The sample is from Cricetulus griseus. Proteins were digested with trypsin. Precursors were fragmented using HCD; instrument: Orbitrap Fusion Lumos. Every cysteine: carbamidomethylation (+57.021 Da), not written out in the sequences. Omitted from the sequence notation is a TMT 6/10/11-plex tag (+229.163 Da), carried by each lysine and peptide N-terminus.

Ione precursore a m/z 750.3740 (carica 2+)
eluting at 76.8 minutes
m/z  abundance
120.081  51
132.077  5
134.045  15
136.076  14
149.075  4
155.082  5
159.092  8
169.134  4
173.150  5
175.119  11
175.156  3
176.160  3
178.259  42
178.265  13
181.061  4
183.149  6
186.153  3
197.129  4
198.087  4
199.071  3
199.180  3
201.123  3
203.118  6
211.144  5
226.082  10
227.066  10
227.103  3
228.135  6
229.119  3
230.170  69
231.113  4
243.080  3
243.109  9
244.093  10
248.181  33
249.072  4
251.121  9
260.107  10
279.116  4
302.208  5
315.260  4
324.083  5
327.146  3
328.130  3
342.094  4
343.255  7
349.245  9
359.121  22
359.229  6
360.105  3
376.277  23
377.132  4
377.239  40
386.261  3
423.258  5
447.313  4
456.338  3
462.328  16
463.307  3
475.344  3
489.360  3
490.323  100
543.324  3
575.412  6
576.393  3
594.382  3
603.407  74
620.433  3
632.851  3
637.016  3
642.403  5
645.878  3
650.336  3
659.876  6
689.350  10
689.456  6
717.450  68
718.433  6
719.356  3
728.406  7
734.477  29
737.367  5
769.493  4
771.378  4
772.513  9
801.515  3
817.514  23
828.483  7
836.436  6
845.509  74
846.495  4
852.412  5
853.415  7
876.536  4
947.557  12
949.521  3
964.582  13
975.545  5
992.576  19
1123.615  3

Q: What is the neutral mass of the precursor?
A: Evaluating 2 × (m/z − 1.00728) gives 1498.733 Da.

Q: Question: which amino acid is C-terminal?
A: Residue: aspartate (D).

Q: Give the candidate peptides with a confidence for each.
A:
- FIINQFMQDD (confidence 99%)

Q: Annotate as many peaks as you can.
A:
y1	134.05
y2	249.07
y3	377.13
b1	377.24
b2	490.32
b3	603.41
b4	717.45
b5	845.51
b6	992.58
b7	1123.62
y3-H2O	359.12
y3-NH3	360.11
b5-NH3	828.48
b6-NH3	975.55
a1	349.25
a2	462.33
a3	575.41
a4	689.46
a5	817.51
a6	964.58
internal IN	228.14
internal NQ	243.11
internal QD	244.09
internal FM-CO	251.12
internal MQ	260.11
internal FM	279.12
imm. F	120.08
whole tag	230.17

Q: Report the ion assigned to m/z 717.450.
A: m/z 717.450 is b4: the first 4 residues (FIIN), charge 1+.